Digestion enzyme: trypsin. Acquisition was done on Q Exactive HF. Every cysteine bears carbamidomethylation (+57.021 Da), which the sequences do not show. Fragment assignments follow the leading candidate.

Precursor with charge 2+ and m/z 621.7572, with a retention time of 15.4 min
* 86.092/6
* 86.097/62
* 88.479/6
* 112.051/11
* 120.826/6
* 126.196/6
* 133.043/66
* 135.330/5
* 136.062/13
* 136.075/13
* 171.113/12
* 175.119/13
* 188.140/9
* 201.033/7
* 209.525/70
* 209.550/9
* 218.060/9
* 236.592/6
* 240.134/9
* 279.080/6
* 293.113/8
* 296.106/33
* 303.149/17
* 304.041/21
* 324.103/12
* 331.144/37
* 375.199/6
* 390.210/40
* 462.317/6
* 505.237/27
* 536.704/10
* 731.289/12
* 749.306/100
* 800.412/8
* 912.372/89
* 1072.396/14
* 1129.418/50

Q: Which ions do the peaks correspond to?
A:
y1 +R	175.119
y3 +TN	390.210
y4 +D	505.237
y6 +ED	749.306
y7 +Y	912.372
y8 +C	1072.396
y8(2+)	536.704
y9 +G	1129.418
b2 +LG	171.113
b3 +C	331.144
y6-18	731.289
a3	303.149
int(GC)	218.060
int(YE)	293.113
int(CY-28)	296.106
int(CY)	324.103
immonium L/I	86.097
immonium C(cam)	133.043
immonium Y	136.075

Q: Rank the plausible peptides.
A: LGCYEDDTNR
Conf.: near certain, 99%